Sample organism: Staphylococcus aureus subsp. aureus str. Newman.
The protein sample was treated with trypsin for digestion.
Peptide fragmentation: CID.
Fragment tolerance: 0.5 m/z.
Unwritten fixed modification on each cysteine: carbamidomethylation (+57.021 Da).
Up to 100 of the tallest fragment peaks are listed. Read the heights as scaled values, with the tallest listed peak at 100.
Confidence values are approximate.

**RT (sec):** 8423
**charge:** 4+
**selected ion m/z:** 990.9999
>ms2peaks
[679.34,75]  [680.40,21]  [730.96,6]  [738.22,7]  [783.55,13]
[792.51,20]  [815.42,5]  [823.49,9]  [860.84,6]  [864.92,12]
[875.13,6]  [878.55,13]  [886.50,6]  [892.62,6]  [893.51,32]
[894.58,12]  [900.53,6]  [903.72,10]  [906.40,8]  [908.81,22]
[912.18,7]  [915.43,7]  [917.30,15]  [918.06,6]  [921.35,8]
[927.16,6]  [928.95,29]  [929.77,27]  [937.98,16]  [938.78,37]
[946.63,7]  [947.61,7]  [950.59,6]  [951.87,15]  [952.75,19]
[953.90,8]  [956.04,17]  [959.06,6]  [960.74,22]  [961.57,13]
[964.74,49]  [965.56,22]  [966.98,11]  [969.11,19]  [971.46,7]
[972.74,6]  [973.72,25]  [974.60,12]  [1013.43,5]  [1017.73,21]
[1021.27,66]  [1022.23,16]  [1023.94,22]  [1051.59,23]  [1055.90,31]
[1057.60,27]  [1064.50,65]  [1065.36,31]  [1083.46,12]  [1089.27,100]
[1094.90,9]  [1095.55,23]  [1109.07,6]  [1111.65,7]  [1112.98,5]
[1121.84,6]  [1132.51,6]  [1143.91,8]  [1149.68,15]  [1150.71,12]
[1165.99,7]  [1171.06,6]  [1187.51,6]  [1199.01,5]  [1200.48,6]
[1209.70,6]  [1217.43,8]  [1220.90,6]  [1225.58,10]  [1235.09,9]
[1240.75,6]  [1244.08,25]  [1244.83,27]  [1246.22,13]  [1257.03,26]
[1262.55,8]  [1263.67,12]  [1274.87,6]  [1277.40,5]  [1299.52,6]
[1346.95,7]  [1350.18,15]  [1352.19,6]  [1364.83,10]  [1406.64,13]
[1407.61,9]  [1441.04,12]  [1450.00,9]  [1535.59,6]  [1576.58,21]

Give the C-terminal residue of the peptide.
R, that is, arginine.

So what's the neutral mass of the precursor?
The value is 3959.970 Da, the product of (m/z − 1.00728) and 4.

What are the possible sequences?
- YLISSHTHPTADEIYQALSPDFPNISVATIYNNLR 0.99

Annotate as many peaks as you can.
- 679.34: y5
- 1021.27: b18++
- 1064.50: b19++
- 964.74: b17++ or y8
- 893.51: y7
- 928.95: b16++
- 1244.08: b22++
- 1017.73: y18++
- 680.40: y5 isotope
- 792.51: y6
- 783.55: b14++
- 1263.67: y11
- 894.58: y7 isotope
- 864.92: b15++
- 1225.58: b33+++
- 1450.00: b26++
- 946.63: y8-H2O

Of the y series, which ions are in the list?
y5, y6, y7, y11 and y18.

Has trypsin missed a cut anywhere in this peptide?
The peptide contains none.

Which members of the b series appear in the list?
b14, b15, b16, b18, b19, b22, b26 and b33.